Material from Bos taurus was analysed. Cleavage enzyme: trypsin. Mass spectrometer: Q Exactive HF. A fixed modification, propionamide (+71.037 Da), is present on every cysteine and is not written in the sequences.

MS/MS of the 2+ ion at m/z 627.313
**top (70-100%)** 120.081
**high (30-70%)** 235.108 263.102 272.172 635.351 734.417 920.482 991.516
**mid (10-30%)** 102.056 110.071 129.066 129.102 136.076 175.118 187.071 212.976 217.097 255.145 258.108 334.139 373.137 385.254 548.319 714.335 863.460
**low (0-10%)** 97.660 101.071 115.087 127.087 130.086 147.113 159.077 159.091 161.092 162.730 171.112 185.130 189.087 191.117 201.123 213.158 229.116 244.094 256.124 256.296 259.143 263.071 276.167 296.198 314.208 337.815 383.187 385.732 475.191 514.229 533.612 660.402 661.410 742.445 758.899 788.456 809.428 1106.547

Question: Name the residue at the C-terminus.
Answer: Arginine, R.

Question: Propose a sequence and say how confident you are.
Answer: FDAGEVSYLPR [almost certain, 99%]

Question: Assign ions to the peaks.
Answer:
m/z 175.118: y(1)+
m/z 272.172: y(2)+
m/z 385.254: y(3)+
m/z 548.319: y(4)+
m/z 635.351: y(5)+
m/z 734.417: y(6)+
m/z 863.460: y(7)+
m/z 920.482: y(8)+
m/z 991.516: y(9)+
m/z 1106.547: y(10)+
m/z 263.102: b(2)+
m/z 334.139: b(3)+
m/z 255.145: y(2)-NH3+
m/z 235.108: a(2)+
m/z 101.071: AG-CO internal
m/z 129.066: AG internal
m/z 159.077: DA-CO internal
m/z 187.071: DA internal
m/z 201.123: EV-CO internal
m/z 229.116: EV internal
m/z 244.094: DAG internal
m/z 258.108: AGE internal
m/z 373.137: DAGE internal
m/z 102.056: immonium E
m/z 120.081: immonium F
m/z 136.076: immonium Y